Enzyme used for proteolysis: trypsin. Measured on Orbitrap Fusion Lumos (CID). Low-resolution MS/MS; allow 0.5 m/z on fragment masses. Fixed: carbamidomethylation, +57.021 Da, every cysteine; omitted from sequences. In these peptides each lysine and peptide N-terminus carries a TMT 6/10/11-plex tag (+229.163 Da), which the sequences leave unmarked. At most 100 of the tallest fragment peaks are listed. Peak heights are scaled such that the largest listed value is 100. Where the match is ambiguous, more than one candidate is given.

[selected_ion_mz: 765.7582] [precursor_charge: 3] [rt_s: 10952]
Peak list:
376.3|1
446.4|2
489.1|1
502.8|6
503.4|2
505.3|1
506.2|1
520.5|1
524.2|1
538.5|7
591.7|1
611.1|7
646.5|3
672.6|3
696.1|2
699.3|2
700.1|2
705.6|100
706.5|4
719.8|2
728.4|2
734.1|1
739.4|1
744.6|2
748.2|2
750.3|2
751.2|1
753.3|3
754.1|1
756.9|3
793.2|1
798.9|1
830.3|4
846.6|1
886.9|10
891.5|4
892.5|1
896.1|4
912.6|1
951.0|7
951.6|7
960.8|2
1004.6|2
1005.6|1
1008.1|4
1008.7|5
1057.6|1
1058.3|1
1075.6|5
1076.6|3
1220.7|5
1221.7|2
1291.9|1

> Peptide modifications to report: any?
None.

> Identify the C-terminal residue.
Tyrosine [Y].

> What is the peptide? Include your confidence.
1. LAQGEYIAPEKIENVY, probability 99%

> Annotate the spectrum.
ion	m/z
b15^3	705.6
b12^2	886.9
b8^2	538.5
y8^2	611.1
b13^2	951.0
b7^2	502.8
y8	1220.7
b8	1075.6
b6	891.5
b11^2	830.3
b14^2	1008.1
y9^2	646.5
b8 iso1	1076.6
b5	728.4
y8 iso1	1221.7
b6 iso1	892.5

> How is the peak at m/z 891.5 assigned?
The ion b6 accounts for m/z 891.5: the first 6 residues (LAQGEY), charge 1+.

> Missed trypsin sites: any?
1 left uncut: after K11.